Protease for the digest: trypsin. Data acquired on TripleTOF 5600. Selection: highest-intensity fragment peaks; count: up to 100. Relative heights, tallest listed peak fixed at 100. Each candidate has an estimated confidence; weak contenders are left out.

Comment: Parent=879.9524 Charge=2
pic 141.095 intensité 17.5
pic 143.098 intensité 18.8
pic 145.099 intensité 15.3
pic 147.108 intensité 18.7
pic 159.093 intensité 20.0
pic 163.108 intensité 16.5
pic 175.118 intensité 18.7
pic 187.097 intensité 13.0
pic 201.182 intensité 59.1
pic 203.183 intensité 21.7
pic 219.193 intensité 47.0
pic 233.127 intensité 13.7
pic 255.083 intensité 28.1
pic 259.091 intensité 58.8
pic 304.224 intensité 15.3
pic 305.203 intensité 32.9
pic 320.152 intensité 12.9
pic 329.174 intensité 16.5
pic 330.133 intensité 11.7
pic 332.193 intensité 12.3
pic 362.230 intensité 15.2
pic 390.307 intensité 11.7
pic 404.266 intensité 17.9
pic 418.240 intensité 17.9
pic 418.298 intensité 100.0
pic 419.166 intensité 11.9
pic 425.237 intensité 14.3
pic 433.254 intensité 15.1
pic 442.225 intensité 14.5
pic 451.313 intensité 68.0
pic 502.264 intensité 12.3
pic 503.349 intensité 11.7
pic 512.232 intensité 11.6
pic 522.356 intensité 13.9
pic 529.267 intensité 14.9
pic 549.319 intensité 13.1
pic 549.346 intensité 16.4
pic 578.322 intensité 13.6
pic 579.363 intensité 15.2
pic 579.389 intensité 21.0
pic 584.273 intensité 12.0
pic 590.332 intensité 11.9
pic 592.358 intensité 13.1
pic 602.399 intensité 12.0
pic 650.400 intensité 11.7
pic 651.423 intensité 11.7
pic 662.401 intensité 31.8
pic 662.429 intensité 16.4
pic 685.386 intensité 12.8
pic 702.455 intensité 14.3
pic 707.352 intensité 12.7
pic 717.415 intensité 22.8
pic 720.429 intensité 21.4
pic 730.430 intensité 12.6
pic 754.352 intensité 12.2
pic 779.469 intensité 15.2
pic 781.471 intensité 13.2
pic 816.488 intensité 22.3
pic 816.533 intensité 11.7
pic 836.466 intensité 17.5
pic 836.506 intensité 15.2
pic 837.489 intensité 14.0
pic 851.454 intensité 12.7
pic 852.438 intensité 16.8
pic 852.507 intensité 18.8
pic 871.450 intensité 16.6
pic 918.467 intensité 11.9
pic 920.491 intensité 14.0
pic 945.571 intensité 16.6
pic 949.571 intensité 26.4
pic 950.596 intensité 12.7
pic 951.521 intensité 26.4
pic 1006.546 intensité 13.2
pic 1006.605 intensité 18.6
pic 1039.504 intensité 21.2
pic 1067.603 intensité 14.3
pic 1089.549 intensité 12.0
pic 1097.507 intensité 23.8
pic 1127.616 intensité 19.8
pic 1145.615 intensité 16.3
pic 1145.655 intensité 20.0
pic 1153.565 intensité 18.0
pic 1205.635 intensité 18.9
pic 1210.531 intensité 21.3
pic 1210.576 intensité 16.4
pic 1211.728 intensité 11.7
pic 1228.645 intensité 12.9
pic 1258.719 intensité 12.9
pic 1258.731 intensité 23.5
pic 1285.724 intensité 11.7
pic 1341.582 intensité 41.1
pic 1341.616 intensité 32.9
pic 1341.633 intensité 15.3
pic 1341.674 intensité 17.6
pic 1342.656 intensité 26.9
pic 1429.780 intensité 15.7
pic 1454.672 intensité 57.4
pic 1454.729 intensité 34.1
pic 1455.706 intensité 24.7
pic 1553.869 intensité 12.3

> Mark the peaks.
175.118  y1
662.401  y5
1039.504  y8
1153.565  y9
1210.576  y10
1341.616  y11
418.298  b1
549.346  b2
851.454  b5
1097.507  b7
418.240  y3-NH3
1454.672  b10-NH3
390.307  a1
871.450  p-NH3(2+)

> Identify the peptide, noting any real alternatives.
  (itraq8)-IMGNMMDNLFLR | confident